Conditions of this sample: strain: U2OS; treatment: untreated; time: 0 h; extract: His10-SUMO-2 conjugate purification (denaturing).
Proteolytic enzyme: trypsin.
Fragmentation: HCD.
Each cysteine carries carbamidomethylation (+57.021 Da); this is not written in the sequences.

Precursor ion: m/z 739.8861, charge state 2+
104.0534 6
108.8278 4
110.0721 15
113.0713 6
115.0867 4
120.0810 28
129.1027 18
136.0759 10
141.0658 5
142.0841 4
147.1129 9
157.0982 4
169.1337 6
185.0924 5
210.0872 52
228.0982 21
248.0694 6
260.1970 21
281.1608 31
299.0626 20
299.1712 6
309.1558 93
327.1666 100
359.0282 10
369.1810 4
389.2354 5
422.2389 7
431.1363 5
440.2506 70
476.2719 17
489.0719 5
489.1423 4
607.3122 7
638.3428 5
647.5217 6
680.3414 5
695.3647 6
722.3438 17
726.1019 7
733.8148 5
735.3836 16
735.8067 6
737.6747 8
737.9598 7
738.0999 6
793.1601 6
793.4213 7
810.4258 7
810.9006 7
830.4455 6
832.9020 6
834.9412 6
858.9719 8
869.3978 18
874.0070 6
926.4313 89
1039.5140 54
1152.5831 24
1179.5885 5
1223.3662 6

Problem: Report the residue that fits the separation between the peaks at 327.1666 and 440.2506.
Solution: A difference of 113.0840 is observed; it matches leucine or isoleucine (L/I), residue mass 113.0841.

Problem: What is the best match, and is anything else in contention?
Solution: [+43.0058]-PSVLLGFDMSELK
Estimated confidence: almost certain, 99%

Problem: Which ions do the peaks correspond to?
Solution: 104.0534 [M immonium], 113.0713 [a1], 120.0810 [F immonium], 129.1027 [y1-H2O], 141.0658 [b1], 147.1129 [y1], 210.0872 [b2-H2O], 228.0982 [b2], 260.1970 [y2], 299.1712 [a3], 309.1558 [b3-H2O], 327.1666 [b3], 389.2354 [y3], 422.2389 [b4-H2O], 440.2506 [b4], 476.2719 [y4], 607.3122 [y5], 722.3438 [y6], 926.4313 [y8], 1039.5140 [y9]

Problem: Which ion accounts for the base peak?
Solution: m/z 327.1666 = b3; the first 3 residues (PSV), charge 1+.

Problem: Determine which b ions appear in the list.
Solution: b1, b2, b3 and b4.